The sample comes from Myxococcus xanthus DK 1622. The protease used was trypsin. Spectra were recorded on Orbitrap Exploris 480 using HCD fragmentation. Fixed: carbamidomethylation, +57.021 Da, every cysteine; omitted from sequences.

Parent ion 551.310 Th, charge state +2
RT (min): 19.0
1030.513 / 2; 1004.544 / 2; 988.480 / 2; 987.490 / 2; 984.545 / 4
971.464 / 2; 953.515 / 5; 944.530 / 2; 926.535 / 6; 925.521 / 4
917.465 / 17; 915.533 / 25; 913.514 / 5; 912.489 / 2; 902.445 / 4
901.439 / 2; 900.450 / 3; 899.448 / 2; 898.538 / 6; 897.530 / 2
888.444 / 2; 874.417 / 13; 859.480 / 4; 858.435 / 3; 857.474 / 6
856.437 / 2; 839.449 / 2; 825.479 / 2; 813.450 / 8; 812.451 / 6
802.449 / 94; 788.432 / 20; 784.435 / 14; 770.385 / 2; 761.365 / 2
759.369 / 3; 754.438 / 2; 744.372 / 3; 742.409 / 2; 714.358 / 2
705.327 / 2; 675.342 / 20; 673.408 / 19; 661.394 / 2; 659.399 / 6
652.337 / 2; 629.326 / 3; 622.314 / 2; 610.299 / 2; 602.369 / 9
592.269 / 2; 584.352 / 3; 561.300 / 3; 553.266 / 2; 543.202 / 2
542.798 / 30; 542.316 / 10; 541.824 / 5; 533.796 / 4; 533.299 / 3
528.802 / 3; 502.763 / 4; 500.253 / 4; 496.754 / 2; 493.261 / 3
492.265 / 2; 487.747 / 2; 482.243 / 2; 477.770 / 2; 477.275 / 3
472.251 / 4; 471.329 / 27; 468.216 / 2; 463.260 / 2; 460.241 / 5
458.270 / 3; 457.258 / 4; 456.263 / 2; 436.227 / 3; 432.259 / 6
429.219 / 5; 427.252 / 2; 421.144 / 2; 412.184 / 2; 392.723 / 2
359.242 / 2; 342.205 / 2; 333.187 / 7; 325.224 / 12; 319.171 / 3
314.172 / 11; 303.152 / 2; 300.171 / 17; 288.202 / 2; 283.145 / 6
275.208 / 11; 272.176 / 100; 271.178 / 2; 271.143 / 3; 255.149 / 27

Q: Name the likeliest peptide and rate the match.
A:
- WIEAMPVKK (prob. 99%)

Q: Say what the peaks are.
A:
a2 272.176
y2 275.208
b2 300.171
internal IEA 314.172
internal PVK 325.224
y7-18(2+) 392.723
internal MPVK 456.263
y8(2+) 458.270
y4 471.329
b4-18 482.243
b4 500.253
p-17(2+) 542.798
y5 602.369
y6 673.408
y7-18 784.435
y7 802.449
y8-18 897.530
y8 915.533